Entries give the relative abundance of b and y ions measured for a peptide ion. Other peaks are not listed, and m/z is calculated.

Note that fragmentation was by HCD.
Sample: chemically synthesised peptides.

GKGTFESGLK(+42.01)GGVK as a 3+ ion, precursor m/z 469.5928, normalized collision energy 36
147.113=26% (y1)
186.124=15% (b2)
243.145=2% (b3)
246.181=7% (y2)
265.668=8% (y5^2)
303.203=15% (y3)
310.656=1% (b6^2)
322.211=7% (y6^2)
344.193=7% (b4)
350.721=3% (y7^2)
354.172=3% (b7^2)
360.224=88% (y4)
394.237=3% (y8^2)
491.261=15% (b5)
530.330=100% (y5)
620.304=7% (b6)
643.414=21% (y6)
700.435=37% (y7)
707.336=2% (b7)
764.357=7% (b8)
787.467=30% (y8)
877.441=3% (b9)
916.510=3% (y9)

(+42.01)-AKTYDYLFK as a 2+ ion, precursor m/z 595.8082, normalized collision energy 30
147.113=34% (y1)
242.150=13% (b2)
294.181=48% (y2)
343.198=16% (b3)
407.265=8% (y3)
539.284=52% (y8^2)
570.329=31% (y4)
621.288=18% (b5)
685.356=14% (y5)
848.419=51% (y6)
897.435=8% (b7)
949.467=100% (y7)
1077.562=5% (y8)

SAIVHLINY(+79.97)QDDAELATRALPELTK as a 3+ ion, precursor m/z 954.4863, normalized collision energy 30
147.113=47% (y1)
159.076=8% (b2)
248.160=75% (y2)
272.160=82% (b3)
361.245=29% (y3)
371.229=22% (b4)
490.287=14% (y4)
508.288=97% (b5)
587.340=98% (y5)
606.869=24% (y11^2)
621.372=100% (b6)
700.424=8% (y6)
706.909=30% (y13^2)
725.324=15% (b12^2)
734.456=42% (b7)
764.422=20% (y14^2)
848.499=9% (b8)
885.965=9% (y16^2)
1007.480=12% (y17^2)
1064.502=39% (y18^2)
1081.518=9% (b19^2)
1099.647=14% (y10)
1121.044=51% (y19^2)
1138.060=66% (b20^2)
1177.586=41% (y20^2)
1212.731=14% (y11)
1246.115=21% (y21^2)
1251.107=20% (b22^2)

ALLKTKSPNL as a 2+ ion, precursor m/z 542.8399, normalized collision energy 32
132.102=6% (y1)
185.128=100% (b2)
246.145=12% (y2)
298.213=17% (b3)
343.198=67% (y3)
394.237=36% (y7^2)
420.271=7% (b8^2)
426.307=9% (b4)
430.230=35% (y4)
450.779=53% (y8^2)
477.293=25% (b9^2)
507.321=24% (y9^2)
527.355=16% (b5)
558.325=21% (y5)
655.450=13% (b6)
659.372=84% (y6)
742.482=25% (b7)
787.467=92% (y7)
839.535=3% (b8)
900.551=48% (y8)
953.578=3% (b9)
1013.635=1% (y9)

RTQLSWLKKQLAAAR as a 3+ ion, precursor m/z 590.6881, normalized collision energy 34
175.119=48% (y1)
246.156=4% (y2)
258.156=2% (b2)
293.669=2% (b5^2)
317.193=7% (y3)
379.238=21% (y7^2)
386.215=7% (b3)
388.230=33% (y4)
443.285=17% (y8^2)
499.299=10% (b4)
499.827=4% (y9^2)
501.314=55% (y5)
571.346=12% (b9^2)
586.331=32% (b5)
592.867=2% (y10^2)
629.373=100% (y6)
635.375=10% (b10^2)
691.917=5% (b11^2)
757.468=74% (y7)
762.954=2% (b13^2)
772.410=42% (b6)
798.473=2% (b14^2)
807.478=2% (y14^2)
885.494=45% (b7)
998.647=6% (y9)
1013.589=26% (b8)

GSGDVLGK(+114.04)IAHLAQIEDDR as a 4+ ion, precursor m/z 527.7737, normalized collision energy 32
145.061=33% (b2)
175.119=27% (y1)
290.146=68% (y2)
317.109=16% (b4)
324.153=5% (y5^2)
388.183=10% (y6^2)
405.173=57% (y3)
416.178=18% (b5)
508.271=5% (y12^3)
527.278=7% (y13^3)
529.262=7% (b6)
534.215=93% (y4)
548.773=15% (y9^2)
564.972=12% (y14^3)
575.304=3% (b11^2)
584.291=14% (y10^2)
586.283=1% (b7)
597.995=2% (y15^3)
631.846=6% (b12^2)
636.338=2% (y16^3)
640.833=20% (y11^2)
647.299=52% (y5)
655.345=3% (y17^3)
667.365=10% (b13^2)
684.355=3% (y18^3)
731.394=11% (b14^2)
761.902=18% (y12^2)
775.358=18% (y6)
790.413=100% (y13^2)
828.421=4% (b8)
846.395=31% (y7)
846.955=43% (y14^2)
896.489=3% (y15^2)
941.505=2% (b9)
959.479=16% (y8)
1096.538=7% (y9)
1167.575=7% (y10)
1280.659=2% (y11)
1333.722=2% (b13)

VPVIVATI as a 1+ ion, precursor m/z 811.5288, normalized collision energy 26
197.128=15% (b2)
233.150=3% (y2)
296.197=30% (b3)
304.187=3% (y3)
403.255=2% (y4)
409.281=100% (b4)
508.349=75% (b5)
516.339=9% (y5)
579.386=71% (b6)
680.434=22% (b7)
712.460=5% (y7)

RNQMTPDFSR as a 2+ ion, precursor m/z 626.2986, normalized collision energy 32
175.119=30% (y1)
262.151=4% (y2)
271.151=4% (b2)
316.153=1% (b5^2)
399.210=4% (b3)
409.219=100% (y3)
524.246=1% (y4)
530.250=6% (b4)
621.299=11% (y5)
631.298=24% (b5)
722.347=5% (y6)
843.378=83% (b7)
853.387=6% (y7)
981.446=5% (y8)
990.446=7% (b8)
1077.478=7% (b9)
1095.489=17% (y9)

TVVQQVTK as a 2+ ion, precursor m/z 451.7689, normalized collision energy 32
147.113=6% (y1)
201.123=59% (b2)
248.160=13% (y2)
300.192=2% (b3)
347.229=12% (y3)
351.711=3% (y6^2)
475.287=19% (y4)
556.309=5% (b5)
603.346=23% (y5)
702.414=100% (y6)
801.483=5% (y7)

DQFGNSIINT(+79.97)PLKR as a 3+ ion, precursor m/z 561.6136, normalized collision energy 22
175.119=2% (y1)
244.093=36% (b2)
391.161=5% (b3)
404.707=1% (y6^2)
461.250=4% (y7^2)
513.351=1% (y4)
517.792=3% (y8^2)
561.308=74% (y9^2)
618.329=7% (y10^2)
646.840=43% (y11^2)
720.374=100% (y12^2)
808.408=2% (y6)
921.492=2% (y7)

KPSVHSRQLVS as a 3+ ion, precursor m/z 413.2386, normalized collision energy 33
106.050=43% (y1)
157.097=7% (b3^2)
205.118=12% (y2)
226.155=6% (b2)
275.161=4% (b5^2)
345.201=19% (y6^2)
412.255=6% (b4)
413.730=12% (y7^2)
460.757=54% (b8^2)
463.264=5% (y8^2)
506.780=6% (y9^2)
517.299=100% (b9^2)
549.314=2% (b5)
555.307=43% (y10^2)
566.833=11% (b10^2)
602.362=4% (y5)
689.394=25% (y6)
826.453=15% (y7)
920.506=2% (b8)
925.521=4% (y8)
1012.553=5% (y9)

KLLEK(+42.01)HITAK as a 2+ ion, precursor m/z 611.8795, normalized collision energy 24
147.113=21% (y1)
218.150=27% (y2)
242.186=22% (b2)
319.198=40% (y3)
355.270=9% (b3)
432.282=8% (y4)
484.313=20% (b4)
491.290=35% (y8^2)
503.308=25% (b8^2)
538.827=32% (b9^2)
547.832=77% (y9^2)
569.341=21% (y5)
654.419=7% (b5)
739.446=38% (y6)
791.477=16% (b6)
868.489=33% (y7)
904.561=27% (b7)
981.573=100% (y8)
1005.609=24% (b8)
1076.646=25% (b9)
1094.657=51% (y9)